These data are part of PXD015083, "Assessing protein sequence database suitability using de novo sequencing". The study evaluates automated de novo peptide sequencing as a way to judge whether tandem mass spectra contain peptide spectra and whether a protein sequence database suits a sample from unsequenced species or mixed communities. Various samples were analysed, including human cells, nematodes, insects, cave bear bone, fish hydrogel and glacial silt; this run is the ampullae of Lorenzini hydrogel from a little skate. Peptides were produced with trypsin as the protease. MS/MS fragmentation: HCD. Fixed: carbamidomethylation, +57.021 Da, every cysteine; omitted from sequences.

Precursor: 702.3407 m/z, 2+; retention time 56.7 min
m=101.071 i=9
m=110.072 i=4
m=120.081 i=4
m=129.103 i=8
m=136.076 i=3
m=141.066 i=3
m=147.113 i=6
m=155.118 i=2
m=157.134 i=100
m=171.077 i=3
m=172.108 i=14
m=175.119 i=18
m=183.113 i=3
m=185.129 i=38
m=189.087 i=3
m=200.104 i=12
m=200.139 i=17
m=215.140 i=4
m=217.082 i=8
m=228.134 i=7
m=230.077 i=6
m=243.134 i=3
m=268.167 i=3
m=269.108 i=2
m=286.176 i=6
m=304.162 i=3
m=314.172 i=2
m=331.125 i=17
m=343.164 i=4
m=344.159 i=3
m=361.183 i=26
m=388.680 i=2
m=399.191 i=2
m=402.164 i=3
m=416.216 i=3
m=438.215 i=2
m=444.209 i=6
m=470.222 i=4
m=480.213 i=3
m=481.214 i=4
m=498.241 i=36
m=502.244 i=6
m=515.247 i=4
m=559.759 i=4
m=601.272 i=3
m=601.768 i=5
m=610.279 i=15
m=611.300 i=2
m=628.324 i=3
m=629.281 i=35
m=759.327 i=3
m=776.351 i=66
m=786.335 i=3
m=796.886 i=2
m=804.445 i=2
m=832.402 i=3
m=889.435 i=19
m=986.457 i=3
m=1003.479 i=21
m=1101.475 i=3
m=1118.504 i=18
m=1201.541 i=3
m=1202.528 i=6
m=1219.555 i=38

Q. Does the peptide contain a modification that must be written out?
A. No.

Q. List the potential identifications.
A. AITDNLFMHGER
Match probability: 99%

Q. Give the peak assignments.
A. immonium H at 110.072; immonium F at 120.081; a2+ at 157.134; y1+ at 175.119; b2+ at 185.129; int(TD-CO) at 189.087; int(NL-CO) at 200.139; int(IT) at 215.140; int(TD) at 217.082; int(NL) at 228.134; int(DN) at 230.077; b3-H2O+ at 268.167; int(MH) at 269.108; b3+ at 286.176; y2+ at 304.162; int(TDN) at 331.125; int(DNL) at 343.164; y3-NH3+ at 344.159; y3+ at 361.183; y6++ at 388.680; int(ITDN) at 444.209; y4-NH3+ at 481.214; y4+ at 498.241; y8++ at 502.244; b5+ at 515.247; y9++ at 559.759; y10-H2O++ at 601.272; y10-NH3++ at 601.768; y10++ at 610.279; b6-NH3+ at 611.300; b6+ at 628.324; y5+ at 629.281; y6-NH3+ at 759.327; y6+ at 776.351; y7+ at 889.435; y8-NH3+ at 986.457; y8+ at 1003.479; y9-NH3+ at 1101.475; y9+ at 1118.504; y10-H2O+ at 1201.541; y10-NH3+ at 1202.528; y10+ at 1219.555

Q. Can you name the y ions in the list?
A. y1, y2, y3, y4, y5, y6, y7, y8, y9 and y10.

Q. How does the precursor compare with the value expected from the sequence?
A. +0.4 ppm, based on a calculated m/z of 702.3404.

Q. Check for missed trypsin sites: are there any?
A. No.

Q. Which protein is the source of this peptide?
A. Transcobalamin 1 (TCN1, A0A0B4UD87, Leucoraja erinaceus), residues 169 to 180.